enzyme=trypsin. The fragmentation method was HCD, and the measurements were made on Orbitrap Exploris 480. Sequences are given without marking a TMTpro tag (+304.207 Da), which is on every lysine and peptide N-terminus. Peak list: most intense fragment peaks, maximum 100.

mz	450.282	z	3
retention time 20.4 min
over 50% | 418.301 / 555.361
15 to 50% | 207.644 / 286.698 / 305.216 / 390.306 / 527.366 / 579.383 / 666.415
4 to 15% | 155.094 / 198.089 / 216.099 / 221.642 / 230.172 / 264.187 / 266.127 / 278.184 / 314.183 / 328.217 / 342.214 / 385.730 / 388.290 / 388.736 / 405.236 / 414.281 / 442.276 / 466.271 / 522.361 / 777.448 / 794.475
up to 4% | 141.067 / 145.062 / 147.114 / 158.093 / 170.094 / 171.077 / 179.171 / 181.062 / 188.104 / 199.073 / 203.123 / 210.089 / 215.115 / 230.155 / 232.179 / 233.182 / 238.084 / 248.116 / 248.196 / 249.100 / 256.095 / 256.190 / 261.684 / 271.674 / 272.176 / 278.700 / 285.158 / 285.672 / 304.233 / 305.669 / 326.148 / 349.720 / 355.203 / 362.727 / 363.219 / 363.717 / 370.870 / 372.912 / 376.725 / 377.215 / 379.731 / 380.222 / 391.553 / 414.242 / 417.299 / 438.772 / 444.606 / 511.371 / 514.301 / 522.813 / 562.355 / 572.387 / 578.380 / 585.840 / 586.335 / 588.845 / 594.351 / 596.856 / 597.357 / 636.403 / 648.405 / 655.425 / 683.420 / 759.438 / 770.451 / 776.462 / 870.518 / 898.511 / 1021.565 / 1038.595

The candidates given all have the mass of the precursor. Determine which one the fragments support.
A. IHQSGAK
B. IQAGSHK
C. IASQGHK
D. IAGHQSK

IHQSGAK, choice A. Ion matches (b and y): 15 for A, 3 for B, 3 for C and 6 for D.

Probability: 99%
Peak annotations: 145.06 -> internal SG, 188.10 -> internal QS-CO, 198.09 -> internal QS-H2O, 216.10 -> internal QS, 261.68 -> y2^2, 266.13 -> internal HQ, 278.18 -> b2^2, 305.22 -> whole tag, 342.21 -> b3^2, 376.73 -> b4-H2O^2, 377.22 -> b4-NH3^2, 385.73 -> b4^2, 388.74 -> y5-H2O^2, 390.31 -> a1, 405.24 -> b5-H2O^2, 414.24 -> b5^2, 418.30 -> b1, 444.61 -> precursor-NH3^3, 466.27 -> y6^2, 522.36 -> y2, 527.37 -> a2, 555.36 -> b2, 562.36 -> y3-NH3, 579.38 -> y3, 648.41 -> y4-H2O, 655.43 -> a3, 666.42 -> y4, 683.42 -> b3, 770.45 -> b4, 776.46 -> y5-H2O, 777.45 -> y5-NH3, 794.48 -> y5, 870.52 -> a6, 898.51 -> b6